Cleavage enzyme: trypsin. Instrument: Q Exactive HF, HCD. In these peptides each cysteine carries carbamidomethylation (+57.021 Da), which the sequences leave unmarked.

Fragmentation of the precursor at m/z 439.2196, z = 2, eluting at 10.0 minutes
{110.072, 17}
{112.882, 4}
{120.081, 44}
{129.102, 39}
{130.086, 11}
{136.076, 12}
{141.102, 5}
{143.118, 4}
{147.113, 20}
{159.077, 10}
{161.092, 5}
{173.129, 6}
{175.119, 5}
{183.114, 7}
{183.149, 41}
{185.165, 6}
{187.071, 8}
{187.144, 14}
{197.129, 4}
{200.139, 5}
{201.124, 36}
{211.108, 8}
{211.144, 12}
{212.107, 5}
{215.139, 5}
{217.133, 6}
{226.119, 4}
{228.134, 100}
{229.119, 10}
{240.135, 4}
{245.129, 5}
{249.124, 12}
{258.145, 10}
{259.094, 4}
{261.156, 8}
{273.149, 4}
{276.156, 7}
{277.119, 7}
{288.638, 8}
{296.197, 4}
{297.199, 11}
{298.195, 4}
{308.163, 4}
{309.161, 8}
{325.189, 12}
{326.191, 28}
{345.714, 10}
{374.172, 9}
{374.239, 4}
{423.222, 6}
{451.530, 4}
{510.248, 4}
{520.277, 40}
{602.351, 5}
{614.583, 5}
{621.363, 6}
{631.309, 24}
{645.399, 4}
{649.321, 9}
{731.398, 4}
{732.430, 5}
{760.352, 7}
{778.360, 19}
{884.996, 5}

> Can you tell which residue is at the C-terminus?
Residue: lysine (K).

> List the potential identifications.
VEEPFEK
Probability correct: 99%
Close rivals: none found

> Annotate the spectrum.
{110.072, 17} ?
{112.882, 4} ?
{120.081, 44} immonium F
{129.102, 39} y1-H2O+
{130.086, 11} y1-NH3+
{136.076, 12} ?
{141.102, 5} ?
{143.118, 4} ?
{147.113, 20} y1+
{159.077, 10} ?
{161.092, 5} ?
{173.129, 6} ?
{175.119, 5} ?
{183.114, 7} ?
{183.149, 41} ?
{185.165, 6} ?
{187.071, 8} ?
{187.144, 14} ?
{197.129, 4} ?
{200.139, 5} ?
{201.124, 36} a2+
{211.108, 8} b2-H2O+
{211.144, 12} ?
{212.107, 5} ?
{215.139, 5} ?
{217.133, 6} ?
{226.119, 4} ?
{228.134, 100} ?
{229.119, 10} b2+
{240.135, 4} ?
{245.129, 5} ?
{249.124, 12} ?
{258.145, 10} y2-H2O+
{259.094, 4} ?
{261.156, 8} ?
{273.149, 4} ?
{276.156, 7} y2+
{277.119, 7} ?
{288.638, 8} ?
{296.197, 4} ?
{297.199, 11} ?
{298.195, 4} ?
{308.163, 4} ?
{309.161, 8} ?
{325.189, 12} ?
{326.191, 28} ?
{345.714, 10} ?
{374.172, 9} internal EPF
{374.239, 4} ?
{423.222, 6} y3+
{451.530, 4} ?
{510.248, 4} ?
{520.277, 40} y4+
{602.351, 5} ?
{614.583, 5} ?
{621.363, 6} ?
{631.309, 24} y5-H2O+
{645.399, 4} ?
{649.321, 9} y5+
{731.398, 4} ?
{732.430, 5} ?
{760.352, 7} y6-H2O+
{778.360, 19} y6+
{884.996, 5} ?

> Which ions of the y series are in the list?
y1, y2, y3, y4, y5 and y6.